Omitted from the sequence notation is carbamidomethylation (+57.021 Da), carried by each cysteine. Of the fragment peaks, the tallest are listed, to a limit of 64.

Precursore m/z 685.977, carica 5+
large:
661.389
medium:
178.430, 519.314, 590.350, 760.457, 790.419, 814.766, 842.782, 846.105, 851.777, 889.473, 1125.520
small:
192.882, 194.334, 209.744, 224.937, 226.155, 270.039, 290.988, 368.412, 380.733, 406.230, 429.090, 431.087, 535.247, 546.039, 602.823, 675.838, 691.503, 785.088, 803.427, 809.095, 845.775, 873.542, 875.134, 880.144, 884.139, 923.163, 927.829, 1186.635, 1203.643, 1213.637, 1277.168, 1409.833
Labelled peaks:
  406.230 y4+
  519.314 y5+ +L
  590.350 y6+ +A
  661.389 y7+ +A
  760.457 y8+ +V
  380.733 y8++
  873.542 y9+ +I
  1125.520 b10+
  675.838 b12++ +PK
  809.095 b23+++
  1277.168 b24++ +Q
  851.777 b24+++
  889.473 b25+++ +I
  226.155 int(PK)
Sequence: FTNDIKDAGYPKPIFKGFGGLTGQIVAALSTAK
Estimated probability: 90%
Other candidates: none found
PTMs: none | Intensity explained: 55% | Bonds covered: 9 of 32 | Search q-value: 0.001 | From protein: Proteoglycan 4 (PRG4, Q92954) | Protein's organism: Homo sapiens | Precursor neutral mass: 3424.849 Da | Order not shown by the fragments: F1-Y10, P11-K12, P13-G23, S30-K33

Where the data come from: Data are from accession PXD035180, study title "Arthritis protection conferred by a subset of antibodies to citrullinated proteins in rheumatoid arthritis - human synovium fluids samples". This one is from Homo sapiens. The sample: material: synovial fluid, immunoprecipitated; clinical group: rheumatoid arthritis. Enzymatic digestion was performed using trypsin. The instrument in this experiment was Orbitrap Fusion Lumos; ions were fragmented by HCD.